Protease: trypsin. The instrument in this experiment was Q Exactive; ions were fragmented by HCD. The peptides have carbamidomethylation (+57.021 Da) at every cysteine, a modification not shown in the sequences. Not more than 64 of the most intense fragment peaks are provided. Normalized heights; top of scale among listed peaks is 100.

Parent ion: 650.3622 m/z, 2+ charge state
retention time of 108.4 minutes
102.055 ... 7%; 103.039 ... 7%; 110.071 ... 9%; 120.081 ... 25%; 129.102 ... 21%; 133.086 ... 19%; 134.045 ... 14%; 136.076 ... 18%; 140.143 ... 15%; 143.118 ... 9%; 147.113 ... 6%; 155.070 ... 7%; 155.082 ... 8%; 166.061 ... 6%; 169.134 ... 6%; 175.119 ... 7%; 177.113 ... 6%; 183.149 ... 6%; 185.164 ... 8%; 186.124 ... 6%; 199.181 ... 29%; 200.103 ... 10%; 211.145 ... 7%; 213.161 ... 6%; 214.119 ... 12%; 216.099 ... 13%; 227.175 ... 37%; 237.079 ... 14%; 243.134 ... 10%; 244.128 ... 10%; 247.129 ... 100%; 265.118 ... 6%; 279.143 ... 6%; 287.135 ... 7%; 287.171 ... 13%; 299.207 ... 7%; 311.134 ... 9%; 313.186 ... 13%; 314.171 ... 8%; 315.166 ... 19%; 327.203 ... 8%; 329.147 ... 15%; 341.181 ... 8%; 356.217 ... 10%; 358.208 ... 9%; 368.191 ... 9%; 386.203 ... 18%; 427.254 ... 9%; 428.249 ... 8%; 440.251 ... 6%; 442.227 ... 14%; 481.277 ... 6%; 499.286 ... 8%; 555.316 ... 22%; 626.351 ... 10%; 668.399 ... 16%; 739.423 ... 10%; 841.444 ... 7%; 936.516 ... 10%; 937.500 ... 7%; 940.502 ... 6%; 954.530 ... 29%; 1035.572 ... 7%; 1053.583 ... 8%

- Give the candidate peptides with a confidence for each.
  LLEAQIATGGVID
Conf.: 0.99

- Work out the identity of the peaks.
  102.055 (imm(E)) | 134.045 (y1) | 199.181 (a2) | 214.119 (internal GGV) | 216.099 (internal TGG) | 227.175 (b2) | 247.129 (y2) | 287.135 (internal ATGG) | 311.134 (internal EAQ-H2O) | 313.186 (internal AQI) | 314.171 (internal LEA) | 315.166 (internal TGGV) | 327.203 (internal GGVI) | 329.147 (internal EAQ) | 356.217 (b3) | 427.254 (b4) | 442.227 (y5-H2O) | 555.316 (b5) | 668.399 (b6) | 936.516 (b10-H2O) | 937.500 (b10-NH3) | 954.530 (b10) | 1035.572 (b11-H2O) | 1053.583 (b11)

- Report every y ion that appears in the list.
  y1 and y2.

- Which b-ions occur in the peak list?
  b2, b3, b4, b5, b6, b10 and b11.

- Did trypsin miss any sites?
  There are none.

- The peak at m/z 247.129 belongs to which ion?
  m/z 247.129: y2, the last 2 residues (ID), charge 1+.